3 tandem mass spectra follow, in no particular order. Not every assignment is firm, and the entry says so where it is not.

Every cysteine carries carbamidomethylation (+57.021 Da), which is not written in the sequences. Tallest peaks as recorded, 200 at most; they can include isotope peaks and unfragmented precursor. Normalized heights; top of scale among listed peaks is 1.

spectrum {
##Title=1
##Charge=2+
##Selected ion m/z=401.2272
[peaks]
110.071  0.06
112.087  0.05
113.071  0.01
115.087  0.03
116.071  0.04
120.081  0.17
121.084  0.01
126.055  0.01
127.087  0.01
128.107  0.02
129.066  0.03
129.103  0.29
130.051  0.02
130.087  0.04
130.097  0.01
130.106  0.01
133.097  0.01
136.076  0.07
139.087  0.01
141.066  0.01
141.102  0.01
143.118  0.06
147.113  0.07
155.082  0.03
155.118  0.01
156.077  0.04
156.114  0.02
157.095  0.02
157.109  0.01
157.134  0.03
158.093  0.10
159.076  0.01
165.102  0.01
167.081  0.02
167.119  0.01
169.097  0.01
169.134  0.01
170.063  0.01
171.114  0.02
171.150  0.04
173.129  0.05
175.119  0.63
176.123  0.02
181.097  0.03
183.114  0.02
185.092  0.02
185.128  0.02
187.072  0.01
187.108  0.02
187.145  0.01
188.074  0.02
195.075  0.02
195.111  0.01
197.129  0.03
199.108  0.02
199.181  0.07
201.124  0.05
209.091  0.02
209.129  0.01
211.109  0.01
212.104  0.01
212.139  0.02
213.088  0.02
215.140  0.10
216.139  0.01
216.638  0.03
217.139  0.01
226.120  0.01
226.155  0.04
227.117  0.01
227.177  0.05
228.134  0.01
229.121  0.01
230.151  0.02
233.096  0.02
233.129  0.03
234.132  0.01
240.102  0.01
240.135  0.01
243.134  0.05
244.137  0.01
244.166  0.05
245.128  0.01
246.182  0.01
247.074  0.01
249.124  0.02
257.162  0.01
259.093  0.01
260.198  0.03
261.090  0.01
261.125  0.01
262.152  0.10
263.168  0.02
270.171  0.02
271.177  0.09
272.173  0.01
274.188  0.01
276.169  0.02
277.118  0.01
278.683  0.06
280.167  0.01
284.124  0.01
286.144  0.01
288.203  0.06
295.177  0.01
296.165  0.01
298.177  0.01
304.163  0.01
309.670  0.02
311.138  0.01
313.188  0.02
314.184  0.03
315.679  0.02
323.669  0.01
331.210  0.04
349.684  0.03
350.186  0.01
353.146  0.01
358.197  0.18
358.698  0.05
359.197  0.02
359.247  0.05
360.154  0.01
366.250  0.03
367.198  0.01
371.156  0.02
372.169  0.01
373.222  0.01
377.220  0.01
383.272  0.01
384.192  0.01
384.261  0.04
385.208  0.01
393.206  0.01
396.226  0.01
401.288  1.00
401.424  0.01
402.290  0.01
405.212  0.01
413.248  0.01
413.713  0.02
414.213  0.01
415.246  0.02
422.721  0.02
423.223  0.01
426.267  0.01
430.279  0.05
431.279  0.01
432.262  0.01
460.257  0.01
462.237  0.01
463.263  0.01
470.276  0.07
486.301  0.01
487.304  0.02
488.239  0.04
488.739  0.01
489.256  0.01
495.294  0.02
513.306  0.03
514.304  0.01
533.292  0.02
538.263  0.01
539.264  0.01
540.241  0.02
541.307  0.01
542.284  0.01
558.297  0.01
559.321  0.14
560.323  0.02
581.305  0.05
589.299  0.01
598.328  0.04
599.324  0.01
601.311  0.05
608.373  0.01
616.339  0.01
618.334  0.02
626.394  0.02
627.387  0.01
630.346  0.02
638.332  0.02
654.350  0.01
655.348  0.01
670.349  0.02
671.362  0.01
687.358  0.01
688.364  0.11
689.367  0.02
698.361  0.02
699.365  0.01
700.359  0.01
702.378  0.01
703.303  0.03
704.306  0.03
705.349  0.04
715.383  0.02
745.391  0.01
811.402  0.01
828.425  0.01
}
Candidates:
1) LEEAALR	highly likely
Annotation: imm(R-17) 112.087; y1-18 157.109; y1-17 158.093; y1 175.119; y1 isotope 176.123; a2 215.140; b2 243.134; b2 isotope 244.137; y2-17 271.177; y5^2+ 280.167; y2 288.203; EAAL internal 385.208; y4-17 413.248; y4 430.279; y4 isotope 431.279; y5-18 541.307; y5 559.321; y5 isotope 560.323; y6-18 670.349; y6 688.364; y6 isotope 689.367

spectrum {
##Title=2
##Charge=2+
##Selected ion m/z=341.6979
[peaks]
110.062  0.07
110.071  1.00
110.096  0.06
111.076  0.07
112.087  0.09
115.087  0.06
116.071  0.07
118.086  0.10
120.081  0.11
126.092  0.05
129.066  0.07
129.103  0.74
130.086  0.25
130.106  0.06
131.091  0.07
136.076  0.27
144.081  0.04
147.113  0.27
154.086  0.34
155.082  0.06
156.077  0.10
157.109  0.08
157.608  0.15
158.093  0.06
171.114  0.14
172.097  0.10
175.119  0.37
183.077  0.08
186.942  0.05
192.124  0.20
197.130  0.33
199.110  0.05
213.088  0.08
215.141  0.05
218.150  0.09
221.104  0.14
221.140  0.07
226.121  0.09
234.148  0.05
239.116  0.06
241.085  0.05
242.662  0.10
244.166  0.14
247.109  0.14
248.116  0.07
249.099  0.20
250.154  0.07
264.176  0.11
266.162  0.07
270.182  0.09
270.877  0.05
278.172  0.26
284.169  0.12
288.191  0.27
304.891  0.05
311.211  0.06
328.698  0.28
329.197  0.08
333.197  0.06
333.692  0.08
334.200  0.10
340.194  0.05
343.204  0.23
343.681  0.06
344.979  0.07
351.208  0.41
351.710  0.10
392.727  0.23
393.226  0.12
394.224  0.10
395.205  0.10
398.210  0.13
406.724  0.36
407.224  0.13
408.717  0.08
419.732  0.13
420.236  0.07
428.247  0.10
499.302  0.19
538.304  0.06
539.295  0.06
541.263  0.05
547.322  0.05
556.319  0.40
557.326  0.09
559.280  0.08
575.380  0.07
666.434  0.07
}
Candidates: no reliable match

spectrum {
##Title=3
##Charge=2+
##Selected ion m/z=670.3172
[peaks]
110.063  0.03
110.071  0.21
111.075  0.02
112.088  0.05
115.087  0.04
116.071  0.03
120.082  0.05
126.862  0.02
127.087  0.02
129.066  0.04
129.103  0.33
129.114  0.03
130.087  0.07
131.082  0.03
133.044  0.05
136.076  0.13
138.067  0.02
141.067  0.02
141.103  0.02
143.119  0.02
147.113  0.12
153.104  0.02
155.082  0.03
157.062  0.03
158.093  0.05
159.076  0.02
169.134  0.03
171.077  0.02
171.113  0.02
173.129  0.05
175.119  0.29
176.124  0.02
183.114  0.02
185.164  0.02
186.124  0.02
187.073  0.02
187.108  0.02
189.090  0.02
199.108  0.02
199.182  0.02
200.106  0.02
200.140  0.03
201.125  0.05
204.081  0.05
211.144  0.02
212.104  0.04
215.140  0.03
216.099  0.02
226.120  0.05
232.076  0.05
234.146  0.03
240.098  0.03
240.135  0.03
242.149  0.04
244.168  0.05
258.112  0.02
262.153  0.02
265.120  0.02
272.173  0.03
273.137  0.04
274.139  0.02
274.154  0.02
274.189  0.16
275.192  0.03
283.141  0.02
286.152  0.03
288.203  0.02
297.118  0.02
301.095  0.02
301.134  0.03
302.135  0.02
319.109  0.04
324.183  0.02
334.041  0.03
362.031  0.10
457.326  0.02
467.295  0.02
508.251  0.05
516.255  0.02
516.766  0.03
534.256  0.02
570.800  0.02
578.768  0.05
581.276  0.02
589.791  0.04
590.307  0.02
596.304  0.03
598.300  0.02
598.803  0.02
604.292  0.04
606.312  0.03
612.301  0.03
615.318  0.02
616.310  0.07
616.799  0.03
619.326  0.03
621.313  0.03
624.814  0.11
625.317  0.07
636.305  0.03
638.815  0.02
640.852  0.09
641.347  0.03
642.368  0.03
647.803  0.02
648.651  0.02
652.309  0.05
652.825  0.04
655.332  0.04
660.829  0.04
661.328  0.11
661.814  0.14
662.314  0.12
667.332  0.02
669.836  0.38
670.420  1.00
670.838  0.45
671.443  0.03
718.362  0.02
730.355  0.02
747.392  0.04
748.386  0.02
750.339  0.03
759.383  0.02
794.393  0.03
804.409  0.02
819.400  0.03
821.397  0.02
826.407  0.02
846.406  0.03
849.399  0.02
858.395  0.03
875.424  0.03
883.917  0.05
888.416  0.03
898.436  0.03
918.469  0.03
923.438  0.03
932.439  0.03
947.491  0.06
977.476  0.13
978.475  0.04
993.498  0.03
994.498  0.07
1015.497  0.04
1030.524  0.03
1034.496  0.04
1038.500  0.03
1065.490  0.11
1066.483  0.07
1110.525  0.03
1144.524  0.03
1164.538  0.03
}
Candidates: unknown

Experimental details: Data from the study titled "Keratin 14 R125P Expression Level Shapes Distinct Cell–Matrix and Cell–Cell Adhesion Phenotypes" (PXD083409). The biological material was derived from Homo sapiens. Sample details: material: integrin adhesion complexes from keratinocytes; time: 72 h culture; extract: DTBP-crosslinked integrin adhesion complex isolation, in-gel trypsin digestion. The proteins were cleaved with trypsin. Tandem mass spectra were obtained on Q Exactive HF.